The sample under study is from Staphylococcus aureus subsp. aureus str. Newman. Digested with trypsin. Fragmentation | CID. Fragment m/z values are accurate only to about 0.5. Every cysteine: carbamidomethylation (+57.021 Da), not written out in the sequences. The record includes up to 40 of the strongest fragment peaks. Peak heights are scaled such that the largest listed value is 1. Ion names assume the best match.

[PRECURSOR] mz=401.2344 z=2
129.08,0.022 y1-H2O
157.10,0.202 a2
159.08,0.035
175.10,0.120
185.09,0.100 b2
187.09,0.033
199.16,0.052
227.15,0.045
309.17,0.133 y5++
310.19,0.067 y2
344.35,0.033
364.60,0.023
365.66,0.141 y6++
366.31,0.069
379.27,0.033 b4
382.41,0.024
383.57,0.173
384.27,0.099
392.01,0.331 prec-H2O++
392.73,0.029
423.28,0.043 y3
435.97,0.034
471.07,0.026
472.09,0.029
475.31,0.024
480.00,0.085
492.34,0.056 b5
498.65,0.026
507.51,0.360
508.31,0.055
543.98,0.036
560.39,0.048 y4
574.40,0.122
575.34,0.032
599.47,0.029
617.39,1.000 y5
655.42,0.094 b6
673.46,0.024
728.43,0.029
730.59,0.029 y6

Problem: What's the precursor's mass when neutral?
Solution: M = (m/z − 1.00728) × 2 = 800.454 Da.

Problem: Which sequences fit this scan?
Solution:
1. AIGHLYK	99%

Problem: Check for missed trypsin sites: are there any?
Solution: No.

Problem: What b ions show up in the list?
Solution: b2, b4, b5 and b6.

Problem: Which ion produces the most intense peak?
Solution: The ion y5 accounts for m/z 617.39: the last 5 residues (GHLYK), charge 1+.

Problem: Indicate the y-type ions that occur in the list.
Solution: y2, y3, y4, y5 and y6.